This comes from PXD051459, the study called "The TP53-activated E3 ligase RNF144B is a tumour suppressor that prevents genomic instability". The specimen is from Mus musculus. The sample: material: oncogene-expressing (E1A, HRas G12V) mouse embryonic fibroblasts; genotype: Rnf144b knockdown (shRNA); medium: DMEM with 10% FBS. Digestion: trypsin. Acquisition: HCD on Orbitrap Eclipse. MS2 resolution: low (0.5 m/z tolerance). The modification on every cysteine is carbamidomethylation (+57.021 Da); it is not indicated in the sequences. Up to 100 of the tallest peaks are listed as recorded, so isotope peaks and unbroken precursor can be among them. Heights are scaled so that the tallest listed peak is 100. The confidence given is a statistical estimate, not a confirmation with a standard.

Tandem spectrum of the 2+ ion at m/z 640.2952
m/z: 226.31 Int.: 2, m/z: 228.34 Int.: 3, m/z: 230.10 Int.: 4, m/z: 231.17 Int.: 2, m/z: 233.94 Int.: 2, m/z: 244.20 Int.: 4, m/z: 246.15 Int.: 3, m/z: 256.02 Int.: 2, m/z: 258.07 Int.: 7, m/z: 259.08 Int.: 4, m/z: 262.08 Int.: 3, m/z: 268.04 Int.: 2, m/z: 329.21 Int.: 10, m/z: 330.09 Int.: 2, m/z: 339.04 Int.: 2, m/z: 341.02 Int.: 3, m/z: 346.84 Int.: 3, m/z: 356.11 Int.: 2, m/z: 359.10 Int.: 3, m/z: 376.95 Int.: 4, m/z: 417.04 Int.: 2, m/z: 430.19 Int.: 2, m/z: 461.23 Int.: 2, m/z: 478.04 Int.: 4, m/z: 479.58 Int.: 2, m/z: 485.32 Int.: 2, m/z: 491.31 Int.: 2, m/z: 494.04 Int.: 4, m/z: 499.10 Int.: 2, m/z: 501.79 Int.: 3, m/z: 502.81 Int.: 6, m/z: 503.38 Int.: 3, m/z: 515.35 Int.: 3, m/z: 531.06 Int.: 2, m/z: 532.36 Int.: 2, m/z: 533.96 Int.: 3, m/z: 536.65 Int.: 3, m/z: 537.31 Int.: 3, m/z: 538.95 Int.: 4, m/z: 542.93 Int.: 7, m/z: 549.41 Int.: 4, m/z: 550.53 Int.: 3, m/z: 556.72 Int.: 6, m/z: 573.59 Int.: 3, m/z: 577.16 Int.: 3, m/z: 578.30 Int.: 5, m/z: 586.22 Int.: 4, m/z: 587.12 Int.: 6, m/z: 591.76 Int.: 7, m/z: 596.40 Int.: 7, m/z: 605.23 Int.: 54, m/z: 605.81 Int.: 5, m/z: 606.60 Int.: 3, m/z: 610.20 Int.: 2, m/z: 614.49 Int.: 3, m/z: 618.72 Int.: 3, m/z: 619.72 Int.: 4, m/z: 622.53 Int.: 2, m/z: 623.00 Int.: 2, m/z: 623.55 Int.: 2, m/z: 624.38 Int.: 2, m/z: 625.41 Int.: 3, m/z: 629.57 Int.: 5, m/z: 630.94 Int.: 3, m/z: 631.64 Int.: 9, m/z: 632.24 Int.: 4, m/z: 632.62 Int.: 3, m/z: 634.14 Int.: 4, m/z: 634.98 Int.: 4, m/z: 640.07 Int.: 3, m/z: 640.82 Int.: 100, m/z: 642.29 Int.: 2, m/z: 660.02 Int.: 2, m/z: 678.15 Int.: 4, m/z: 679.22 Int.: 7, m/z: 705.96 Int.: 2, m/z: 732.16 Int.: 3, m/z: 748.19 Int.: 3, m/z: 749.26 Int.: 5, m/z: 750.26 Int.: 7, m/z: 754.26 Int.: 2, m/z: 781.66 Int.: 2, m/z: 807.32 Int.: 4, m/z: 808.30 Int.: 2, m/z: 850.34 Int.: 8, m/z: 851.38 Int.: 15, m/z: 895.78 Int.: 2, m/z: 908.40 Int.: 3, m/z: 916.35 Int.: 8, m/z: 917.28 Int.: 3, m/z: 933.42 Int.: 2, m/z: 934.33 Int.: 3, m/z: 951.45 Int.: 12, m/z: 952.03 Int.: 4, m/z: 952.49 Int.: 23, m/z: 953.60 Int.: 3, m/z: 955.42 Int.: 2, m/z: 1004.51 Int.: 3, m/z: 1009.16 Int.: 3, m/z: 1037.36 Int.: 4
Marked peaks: 258.07 -> y2-H2O; 329.21 -> b3; 430.19 -> b4; 461.23 -> y4-NH3; 605.23 -> y11++; 678.15 -> y6; 749.26 -> y7; 850.34 -> y8; 933.42 -> y9-H2O; 951.45 -> y9; 1004.51 -> b10
Rank 1: APCTTAEATTEK (0.99)
Molecular formula: C51H86N14O22S
Bonds covered: 6 of 11
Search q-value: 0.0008
Protein: Terminal uridylyltransferase 4 (Tut4, B2RX14)
Position in protein: 141-152
Measured neutral mass: 1278.576 Da
Residues whose order the peaks leave open: P2-C3, E7-T10, E11-K12